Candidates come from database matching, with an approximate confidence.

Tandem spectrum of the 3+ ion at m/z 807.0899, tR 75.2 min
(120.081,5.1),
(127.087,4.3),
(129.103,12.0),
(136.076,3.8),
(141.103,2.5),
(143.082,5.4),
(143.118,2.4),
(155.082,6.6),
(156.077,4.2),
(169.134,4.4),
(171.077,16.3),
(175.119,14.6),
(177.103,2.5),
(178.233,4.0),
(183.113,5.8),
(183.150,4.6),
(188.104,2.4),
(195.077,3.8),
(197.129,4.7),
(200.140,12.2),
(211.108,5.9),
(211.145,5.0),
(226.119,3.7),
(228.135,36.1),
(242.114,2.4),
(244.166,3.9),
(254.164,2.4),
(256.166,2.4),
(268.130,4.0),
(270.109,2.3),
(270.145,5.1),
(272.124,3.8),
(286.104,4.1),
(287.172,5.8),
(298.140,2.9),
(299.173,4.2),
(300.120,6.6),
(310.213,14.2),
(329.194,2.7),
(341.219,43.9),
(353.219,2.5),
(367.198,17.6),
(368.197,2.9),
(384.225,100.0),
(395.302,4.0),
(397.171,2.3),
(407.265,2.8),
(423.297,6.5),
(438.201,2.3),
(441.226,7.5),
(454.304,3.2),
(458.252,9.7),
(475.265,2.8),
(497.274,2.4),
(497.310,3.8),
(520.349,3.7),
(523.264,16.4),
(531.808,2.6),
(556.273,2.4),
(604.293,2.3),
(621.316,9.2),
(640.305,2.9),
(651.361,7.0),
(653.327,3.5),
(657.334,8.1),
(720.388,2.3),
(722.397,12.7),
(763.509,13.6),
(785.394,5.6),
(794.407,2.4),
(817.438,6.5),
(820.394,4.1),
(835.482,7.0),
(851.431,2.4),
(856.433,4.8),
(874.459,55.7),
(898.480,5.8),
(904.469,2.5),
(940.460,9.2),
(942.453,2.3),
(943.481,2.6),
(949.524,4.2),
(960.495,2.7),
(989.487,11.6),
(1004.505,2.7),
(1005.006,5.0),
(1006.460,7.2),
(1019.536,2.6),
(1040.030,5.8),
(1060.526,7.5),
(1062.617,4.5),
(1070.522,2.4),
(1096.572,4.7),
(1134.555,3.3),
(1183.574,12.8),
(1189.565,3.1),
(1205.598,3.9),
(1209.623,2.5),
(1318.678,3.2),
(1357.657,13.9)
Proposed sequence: INLAKPRPGDPAEAN[Deamidated]GPVYPWR [0.99]
Elemental formula: C110H167N31O31
Monoisotopic mass: 2418.2444 Da
Error: +1.4 ppm
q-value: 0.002
Precursor neutral mass: 2418.248 Da
Stretches of unproven order: I1-N2, P6-D10, P11-A12, P20-W21
Fragment ions:
136.076  immonium Y
175.119  y1
200.140  a2
211.108  b2-NH3
228.135  b2
270.109  internal-PGD
272.124  internal-AEA
298.140  internal-PAE
299.173  internal-NLA
341.219  b3
438.201  internal-PGDPA
441.226  y3-NH3
458.252  y3
523.264  internal-PRPGD
531.808  b10++
604.293  y4-NH3
621.316  y4
720.388  y5
817.438  y6
874.459  y7
940.460  y17++
989.487  y8
1004.505  y18++
1005.006  y18++ M+1
1040.030  y19++
1060.526  y9
1062.617  b10
1096.572  y20++
1189.565  y10
1357.657  y12

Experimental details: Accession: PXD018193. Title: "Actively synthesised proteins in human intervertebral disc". This sample is of Homo sapiens origin. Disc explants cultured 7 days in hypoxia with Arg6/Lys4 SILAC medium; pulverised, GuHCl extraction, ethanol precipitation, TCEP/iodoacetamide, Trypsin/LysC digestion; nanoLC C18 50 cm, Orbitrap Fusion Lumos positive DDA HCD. Sample conditions: material: annulus fibrosus; clinical group: adolescent idiopathic scoliosis (young, non-degenerated); treatment: ex vivo explant culture with heavy arginine and lysine in hypoxia (1% oxygen); time: 7 days; medium: arginine- and lysine-free alpha-MEM with 10% dialysed FBS, Arg6 and Lys4. Digest: trypsin. Fragmentation: HCD; instrument: Orbitrap Fusion Lumos.